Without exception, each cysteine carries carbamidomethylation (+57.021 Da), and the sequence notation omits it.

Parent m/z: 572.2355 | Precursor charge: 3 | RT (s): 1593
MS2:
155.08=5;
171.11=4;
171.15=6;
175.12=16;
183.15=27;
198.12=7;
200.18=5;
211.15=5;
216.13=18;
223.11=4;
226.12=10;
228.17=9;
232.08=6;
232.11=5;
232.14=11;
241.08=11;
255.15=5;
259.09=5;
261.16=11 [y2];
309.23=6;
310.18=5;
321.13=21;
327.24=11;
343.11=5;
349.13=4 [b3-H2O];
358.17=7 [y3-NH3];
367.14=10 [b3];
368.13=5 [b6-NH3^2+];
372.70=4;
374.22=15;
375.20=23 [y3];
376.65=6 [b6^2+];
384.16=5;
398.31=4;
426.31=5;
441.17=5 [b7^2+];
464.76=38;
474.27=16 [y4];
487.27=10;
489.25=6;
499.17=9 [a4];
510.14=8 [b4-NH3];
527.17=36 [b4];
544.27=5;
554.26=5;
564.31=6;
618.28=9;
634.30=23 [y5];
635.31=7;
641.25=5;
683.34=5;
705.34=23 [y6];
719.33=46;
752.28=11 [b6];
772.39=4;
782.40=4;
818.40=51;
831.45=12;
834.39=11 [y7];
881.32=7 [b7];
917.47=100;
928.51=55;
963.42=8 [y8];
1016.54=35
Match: DNHCPQEEACVNNK (confidence 99%)
Modifications: only the fixed ones | Formula: C66H103N23O27S2 | Theoretical neutral mass: 1713.6835 Da | Precursor error: +0.7 ppm | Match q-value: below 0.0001 | Protein: Dumpy (692894, A0A8R2QU45) | Location: 2361-2374 | Protein's organism: Bombyx mori | Precursor neutral mass: 1713.685 Da | Residues whose order the peaks leave open: D1-H3, P5-Q6, N13-K14

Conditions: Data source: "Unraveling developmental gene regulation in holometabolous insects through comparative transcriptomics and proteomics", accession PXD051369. Sample source (organism): Bombyx mori. Conditions of this sample: material: whole animal; time: pupa, day 3 post-pupation; stage: pupa. Digestion was done with trypsin. Measured on Orbitrap Exploris 480 (HCD).